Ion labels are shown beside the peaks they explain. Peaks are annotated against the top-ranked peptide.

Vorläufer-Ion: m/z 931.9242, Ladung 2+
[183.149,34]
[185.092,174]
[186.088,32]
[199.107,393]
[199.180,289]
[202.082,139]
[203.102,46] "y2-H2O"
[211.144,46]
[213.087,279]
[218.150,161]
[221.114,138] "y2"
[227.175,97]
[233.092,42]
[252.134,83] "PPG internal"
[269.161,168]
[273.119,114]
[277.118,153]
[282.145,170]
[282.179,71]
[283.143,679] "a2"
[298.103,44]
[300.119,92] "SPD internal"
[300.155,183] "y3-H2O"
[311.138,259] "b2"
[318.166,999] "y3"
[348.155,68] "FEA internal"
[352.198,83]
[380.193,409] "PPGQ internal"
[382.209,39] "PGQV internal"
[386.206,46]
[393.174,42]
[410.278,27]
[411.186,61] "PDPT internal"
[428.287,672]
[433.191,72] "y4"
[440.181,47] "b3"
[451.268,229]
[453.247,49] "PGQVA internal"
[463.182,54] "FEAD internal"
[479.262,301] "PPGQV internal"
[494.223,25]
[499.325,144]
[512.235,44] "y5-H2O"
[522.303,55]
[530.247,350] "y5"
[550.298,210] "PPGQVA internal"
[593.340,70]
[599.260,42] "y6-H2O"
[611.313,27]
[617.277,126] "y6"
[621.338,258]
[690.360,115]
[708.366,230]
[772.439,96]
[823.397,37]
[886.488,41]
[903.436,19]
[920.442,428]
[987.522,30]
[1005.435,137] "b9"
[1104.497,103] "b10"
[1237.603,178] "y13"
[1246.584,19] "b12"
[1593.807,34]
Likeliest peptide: YFEADPPGQVAASPDPTT
Confidence: 99%
Mods: none; Calculated monoisotopic mass: 1861.8370 Da; Precursor mass error: -1.7 ppm; Intensity explained: 48%; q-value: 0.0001; Protein match: 5-hydroxymethyl-dUMP N-hydrolase (DNPH1, O43598)

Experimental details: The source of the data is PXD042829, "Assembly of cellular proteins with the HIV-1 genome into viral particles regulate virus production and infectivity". Species: Homo sapiens. Conditions of this sample: strain: SupT1; material: whole-cell lysate; dataset: whole-cell proteome. The proteins underwent trypsin digestion. Note that the instrument was Q Exactive. Peaks come from MaxQuant's processed lists, in which most multiply charged fragments are given as 1+.